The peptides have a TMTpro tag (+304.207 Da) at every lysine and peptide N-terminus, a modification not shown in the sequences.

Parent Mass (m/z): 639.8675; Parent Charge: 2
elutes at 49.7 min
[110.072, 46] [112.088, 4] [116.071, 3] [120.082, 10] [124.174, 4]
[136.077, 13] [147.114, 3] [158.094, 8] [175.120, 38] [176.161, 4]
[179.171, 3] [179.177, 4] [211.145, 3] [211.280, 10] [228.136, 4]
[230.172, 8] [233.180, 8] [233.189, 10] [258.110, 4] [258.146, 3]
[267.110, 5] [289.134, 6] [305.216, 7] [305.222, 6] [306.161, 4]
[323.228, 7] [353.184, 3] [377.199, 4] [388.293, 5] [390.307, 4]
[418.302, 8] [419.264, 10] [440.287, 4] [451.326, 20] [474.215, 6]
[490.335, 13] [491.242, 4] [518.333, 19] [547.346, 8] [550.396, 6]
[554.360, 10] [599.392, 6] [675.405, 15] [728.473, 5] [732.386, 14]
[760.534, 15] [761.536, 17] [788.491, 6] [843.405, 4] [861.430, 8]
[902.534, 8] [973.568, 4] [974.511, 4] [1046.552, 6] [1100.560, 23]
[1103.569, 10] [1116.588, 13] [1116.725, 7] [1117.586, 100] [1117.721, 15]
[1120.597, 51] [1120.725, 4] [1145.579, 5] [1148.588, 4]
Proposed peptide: LEQLNAMR - 0.99
Molecular formula: C48[13C]7H96N14[15N]2O16S
Intensity explained: 23%
Bond coverage: 7 of 7
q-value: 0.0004
Protein match: Protein unc-13 homolog A (Unc13a, Q4KUS2)
Position in protein: 145-152
Protein's organism: Mus musculus
Order not fixed by the main ion series: none
Annotation: 175.120: y1 | 306.161: y2 | 377.199: y3 | 491.242: y4 | 732.386: y6 | 861.430: y7 | 418.302: b1 | 547.346: b2 | 675.405: b3 | 788.491: b4 | 902.534: b5 | 973.568: b6 | 158.094: y1-NH3 | 289.134: y2-NH3 | 474.215: y4-NH3 | 390.307: a1 | 112.088: imm. R-NH3 | 305.216: intact tag

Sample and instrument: The biological source of the sample is Mus musculus. Cleavage enzyme: trypsin. The instrument was Q Exactive HF-X, and the fragmentation method was HCD.